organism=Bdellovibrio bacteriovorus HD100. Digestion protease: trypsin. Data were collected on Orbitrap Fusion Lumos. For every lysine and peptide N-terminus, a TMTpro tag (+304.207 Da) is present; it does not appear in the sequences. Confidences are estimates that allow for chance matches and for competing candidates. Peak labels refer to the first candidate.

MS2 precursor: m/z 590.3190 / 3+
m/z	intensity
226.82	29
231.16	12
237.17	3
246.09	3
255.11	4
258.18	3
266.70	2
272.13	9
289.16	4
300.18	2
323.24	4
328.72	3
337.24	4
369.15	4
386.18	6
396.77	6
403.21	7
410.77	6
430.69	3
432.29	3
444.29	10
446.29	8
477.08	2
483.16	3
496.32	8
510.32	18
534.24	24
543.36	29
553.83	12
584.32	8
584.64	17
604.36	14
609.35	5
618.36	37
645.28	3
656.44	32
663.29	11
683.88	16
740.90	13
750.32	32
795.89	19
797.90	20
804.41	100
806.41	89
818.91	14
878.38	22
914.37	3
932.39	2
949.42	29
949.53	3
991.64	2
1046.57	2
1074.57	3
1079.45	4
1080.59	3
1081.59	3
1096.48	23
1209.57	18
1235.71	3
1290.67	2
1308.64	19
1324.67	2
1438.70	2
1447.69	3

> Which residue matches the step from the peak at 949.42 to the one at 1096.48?
A gap of 147.06 fits phenylalanine (F), residue mass 147.07.

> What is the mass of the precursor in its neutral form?
Subtract 1.00728 from the m/z and multiply the result by 3: 1767.935 Da.

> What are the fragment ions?
y2: 289.16
y3: 403.21
y4: 534.24
y5: 663.29
y6: 750.32
y7: 878.38
y8: 949.42
y9: 1096.48
y10: 1209.57
y11: 1308.64
b1^2: 231.16
b3^2: 337.24
b4^2: 410.77
b5^2: 446.29
b6^2: 510.32
b7^2: 553.83
b8: 1235.71
b8^2: 618.36
b9^2: 683.88
b10^2: 740.90
y2-NH3: 272.13
y3-NH3: 386.18
y5-H2O: 645.28
y7-H2O^2: 430.69
y8-NH3: 932.39
y9-NH3: 1079.45
b2-NH3: 543.36
b3-NH3: 656.44
b3-NH3^2: 328.72
b8-H2O^2: 609.35
prec-H2O^3: 584.32
prec-NH3^3: 584.64
internal MN: 246.09

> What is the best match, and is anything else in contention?
RVLFAQSEMNNR
ID confidence: 99%

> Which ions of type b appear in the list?
b1, b3, b4, b5, b6, b7, b8, b9 and b10.

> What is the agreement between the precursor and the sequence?
Calculated m/z 590.3198 implies an error of -1.3 ppm.